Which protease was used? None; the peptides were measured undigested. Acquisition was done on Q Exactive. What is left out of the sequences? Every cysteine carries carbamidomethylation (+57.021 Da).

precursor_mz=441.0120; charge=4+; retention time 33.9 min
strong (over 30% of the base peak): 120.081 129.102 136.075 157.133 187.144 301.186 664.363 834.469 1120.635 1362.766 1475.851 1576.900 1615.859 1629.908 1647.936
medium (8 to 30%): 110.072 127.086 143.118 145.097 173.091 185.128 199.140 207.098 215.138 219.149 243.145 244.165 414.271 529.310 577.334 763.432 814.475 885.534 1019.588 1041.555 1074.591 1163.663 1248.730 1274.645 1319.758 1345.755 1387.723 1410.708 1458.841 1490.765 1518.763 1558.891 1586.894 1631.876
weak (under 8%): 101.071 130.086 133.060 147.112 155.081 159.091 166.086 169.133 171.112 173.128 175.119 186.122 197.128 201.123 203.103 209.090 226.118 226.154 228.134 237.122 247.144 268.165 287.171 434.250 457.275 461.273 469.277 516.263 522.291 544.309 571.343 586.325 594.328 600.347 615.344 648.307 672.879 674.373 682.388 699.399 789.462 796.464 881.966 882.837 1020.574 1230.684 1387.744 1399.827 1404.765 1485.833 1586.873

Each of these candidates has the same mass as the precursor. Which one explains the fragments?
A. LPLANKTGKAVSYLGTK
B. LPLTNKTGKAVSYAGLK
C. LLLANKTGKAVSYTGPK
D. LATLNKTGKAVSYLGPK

Pick D, LATLNKTGKAVSYLGPK. Matched ions (b and y): 2 for A, 2 for B, 4 for C and 16 for D.

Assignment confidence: almost certain, 99%
Matched peaks:
mz,ion
127.086,internal-GP-CO
129.102,y1-H2O
130.086,y1-NH3
136.075,immonium Y
143.118,internal-AV-CO
145.097,internal-AT-CO
147.112,y1
155.081,internal-GP
157.133,a2
171.112,internal-AV
173.091,internal-AT
185.128,b2
186.122,internal-GK
187.144,internal-TL-CO
197.128,internal-TL-H2O
215.138,internal-TL
226.154,y2-H2O
228.134,internal-LN
243.145,internal-NK
244.165,y2
268.165,b3-H2O
287.171,internal-KTG
301.186,y3
414.271,y4
457.275,internal-TLNK
577.334,y5
664.363,y6
672.879,y13-H2O++
763.432,y7
834.469,y8
1019.588,y10
1120.635,y11
1248.730,y12
1345.755,y13-NH3
1362.766,y13
1458.841,y14-NH3
1475.851,y14
1558.891,y15-H2O
1576.900,y15
1647.936,y16